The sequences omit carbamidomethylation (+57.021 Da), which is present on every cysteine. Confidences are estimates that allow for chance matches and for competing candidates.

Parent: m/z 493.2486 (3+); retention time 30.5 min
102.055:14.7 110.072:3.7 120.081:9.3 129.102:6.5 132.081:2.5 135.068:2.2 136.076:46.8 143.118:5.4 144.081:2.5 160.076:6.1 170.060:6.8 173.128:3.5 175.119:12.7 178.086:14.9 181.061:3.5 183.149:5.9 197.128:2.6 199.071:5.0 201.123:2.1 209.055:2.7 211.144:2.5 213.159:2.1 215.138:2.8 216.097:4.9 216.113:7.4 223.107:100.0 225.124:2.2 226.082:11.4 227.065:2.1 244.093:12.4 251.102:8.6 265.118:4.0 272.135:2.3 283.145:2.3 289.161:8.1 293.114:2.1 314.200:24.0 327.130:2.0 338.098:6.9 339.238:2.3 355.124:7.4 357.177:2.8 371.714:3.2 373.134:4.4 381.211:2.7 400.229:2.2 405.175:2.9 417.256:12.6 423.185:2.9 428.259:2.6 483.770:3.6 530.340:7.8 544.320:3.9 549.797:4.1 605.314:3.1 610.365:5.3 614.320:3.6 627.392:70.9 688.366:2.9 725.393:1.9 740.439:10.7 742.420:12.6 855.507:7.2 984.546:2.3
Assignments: Imm-E at 102.055, Imm-Y at 136.076, y1 at 175.119, internal PL-CO at 183.149, internal PL at 211.144, internal EN-CO at 216.097, a2 at 223.107, internal EN-H2O at 226.082, internal EN at 244.093, b2 at 251.102, internal YE-CO at 265.118, y2-NH3 at 272.135, y2 at 289.161, internal YE at 293.114, y5++ at 314.200, internal PLK at 339.238, internal ENE-H2O at 355.124, internal NEL at 357.177, y6++ at 371.714, internal ENE at 373.134, y3-NH3 at 400.229, y3 at 417.256, y7++ at 428.259, y8-H2O++ at 483.770, y4 at 530.340, y9++ at 549.797, y10-H2O++ at 605.314, y5-NH3 at 610.365, y10++ at 614.320, y5 at 627.392, y6-NH3 at 725.393, y6 at 742.420, y7 at 855.507, y8 at 984.546
Possible identities:
#1 SYENELDPLKNR 0.99
Modified residues: none
Formula: C63H100N18O23
Mass error: +2.1 ppm
Explained intensity: 76%
Bond coverage: 10 of 11
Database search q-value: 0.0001
Organism: Homo sapiens

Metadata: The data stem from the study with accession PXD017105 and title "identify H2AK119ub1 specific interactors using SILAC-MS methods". The sample was prepared from Homo sapiens. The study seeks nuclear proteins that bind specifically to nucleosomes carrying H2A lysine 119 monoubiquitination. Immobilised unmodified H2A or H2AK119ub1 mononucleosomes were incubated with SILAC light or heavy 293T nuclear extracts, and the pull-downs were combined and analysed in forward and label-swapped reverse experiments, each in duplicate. Sample conditions: strain: HEK293T; material: nuclear extract pull-down; extract: mononucleosome pull-down, in-gel digest; bait: H2AK119ub1 mononucleosome and unmodified H2A mononucleosome mixed. Enzyme used for proteolysis: trypsin. Instrument and fragmentation method: Q Exactive, HCD.